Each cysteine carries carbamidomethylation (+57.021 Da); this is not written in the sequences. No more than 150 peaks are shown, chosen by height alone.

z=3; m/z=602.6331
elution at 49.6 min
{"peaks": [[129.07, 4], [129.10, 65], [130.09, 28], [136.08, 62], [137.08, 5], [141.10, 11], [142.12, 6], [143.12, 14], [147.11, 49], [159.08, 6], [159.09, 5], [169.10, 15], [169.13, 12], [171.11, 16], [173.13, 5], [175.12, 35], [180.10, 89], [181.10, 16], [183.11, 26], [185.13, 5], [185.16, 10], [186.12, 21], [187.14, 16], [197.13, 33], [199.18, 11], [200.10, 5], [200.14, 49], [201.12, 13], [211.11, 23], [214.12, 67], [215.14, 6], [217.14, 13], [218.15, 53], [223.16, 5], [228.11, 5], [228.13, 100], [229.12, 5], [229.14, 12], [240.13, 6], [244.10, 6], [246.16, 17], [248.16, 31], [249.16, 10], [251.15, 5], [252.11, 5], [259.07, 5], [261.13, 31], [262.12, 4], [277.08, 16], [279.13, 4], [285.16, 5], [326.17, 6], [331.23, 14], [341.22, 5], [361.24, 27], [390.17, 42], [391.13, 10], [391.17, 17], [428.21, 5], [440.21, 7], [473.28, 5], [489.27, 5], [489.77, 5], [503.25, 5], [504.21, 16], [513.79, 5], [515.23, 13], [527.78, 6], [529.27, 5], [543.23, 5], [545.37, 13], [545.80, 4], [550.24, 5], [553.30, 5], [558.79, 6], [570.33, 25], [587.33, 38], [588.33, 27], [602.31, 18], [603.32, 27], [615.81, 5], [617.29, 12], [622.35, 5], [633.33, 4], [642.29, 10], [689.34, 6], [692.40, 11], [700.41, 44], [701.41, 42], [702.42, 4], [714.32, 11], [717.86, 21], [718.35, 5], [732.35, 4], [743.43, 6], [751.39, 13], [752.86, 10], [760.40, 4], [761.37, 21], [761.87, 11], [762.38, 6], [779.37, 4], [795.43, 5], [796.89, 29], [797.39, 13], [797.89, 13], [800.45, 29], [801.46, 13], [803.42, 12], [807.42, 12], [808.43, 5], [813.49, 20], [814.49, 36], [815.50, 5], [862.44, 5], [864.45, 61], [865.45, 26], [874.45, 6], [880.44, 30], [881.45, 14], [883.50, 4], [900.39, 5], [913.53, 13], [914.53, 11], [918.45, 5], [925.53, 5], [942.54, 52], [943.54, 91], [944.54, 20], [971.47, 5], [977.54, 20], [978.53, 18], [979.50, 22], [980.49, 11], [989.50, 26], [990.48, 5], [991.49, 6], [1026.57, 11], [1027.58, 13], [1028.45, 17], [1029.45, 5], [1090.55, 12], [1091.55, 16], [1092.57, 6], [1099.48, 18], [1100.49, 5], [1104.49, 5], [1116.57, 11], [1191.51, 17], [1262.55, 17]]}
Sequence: unidentified

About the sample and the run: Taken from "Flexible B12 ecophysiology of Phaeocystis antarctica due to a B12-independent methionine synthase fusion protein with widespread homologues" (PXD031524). The sample was obtained from Phaeocystis antarctica. Digestion: trypsin. Spectra from Q Exactive.